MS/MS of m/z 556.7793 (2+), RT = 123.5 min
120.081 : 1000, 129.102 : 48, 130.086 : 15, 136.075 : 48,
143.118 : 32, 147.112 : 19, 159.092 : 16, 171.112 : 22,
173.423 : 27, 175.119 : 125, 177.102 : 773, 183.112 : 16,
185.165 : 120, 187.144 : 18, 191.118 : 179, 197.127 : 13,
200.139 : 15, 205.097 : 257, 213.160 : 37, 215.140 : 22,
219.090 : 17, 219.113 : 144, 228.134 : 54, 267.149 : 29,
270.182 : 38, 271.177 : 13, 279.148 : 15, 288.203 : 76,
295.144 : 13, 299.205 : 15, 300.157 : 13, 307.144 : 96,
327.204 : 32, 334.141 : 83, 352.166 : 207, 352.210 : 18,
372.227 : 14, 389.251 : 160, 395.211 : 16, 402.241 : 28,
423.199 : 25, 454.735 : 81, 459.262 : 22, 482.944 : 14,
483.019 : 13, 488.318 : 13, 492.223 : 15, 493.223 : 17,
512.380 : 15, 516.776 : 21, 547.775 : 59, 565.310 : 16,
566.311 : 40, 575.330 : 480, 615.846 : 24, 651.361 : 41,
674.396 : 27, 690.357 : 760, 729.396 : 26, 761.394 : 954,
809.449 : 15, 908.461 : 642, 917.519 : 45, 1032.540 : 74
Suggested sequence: GFFADWTIR (99%)
PTMs: none
Monoisotopic mass: 1111.5451 Da
Explained intensity: 84%
Order not fixed by the main ion series: G1-F2
Peak identities:
| m/z | ion |
|---|---|
| 120.081 | immonium F |
| 159.092 | immonium W |
| 175.119 | y1 |
| 177.102 | a2 |
| 187.144 | internal TI-CO |
| 191.118 | internal FA-CO |
| 197.127 | internal TI-H2O |
| 205.097 | b2 |
| 215.140 | internal TI |
| 219.113 | internal FA |
| 267.149 | internal FF-CO |
| 271.177 | y2-NH3 |
| 288.203 | y2 |
| 295.144 | internal FF |
| 334.141 | internal FAD |
| 352.166 | b3 |
| 372.227 | y3-NH3 |
| 389.251 | y3 |
| 395.211 | a4 |
| 423.199 | b4 |
| 454.735 | y7++ |
| 547.775 | precursor-H2O++ |
| 575.330 | y4 |
| 690.357 | y5 |
| 761.394 | y6 |
| 908.461 | y7 |

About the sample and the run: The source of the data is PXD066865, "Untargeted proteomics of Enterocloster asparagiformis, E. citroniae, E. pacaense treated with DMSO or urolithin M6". Sample details: material: cell lysate; treatment: vehicle (DMSO); time: 4 h. Enzyme: trypsin. Spectra from Orbitrap Fusion.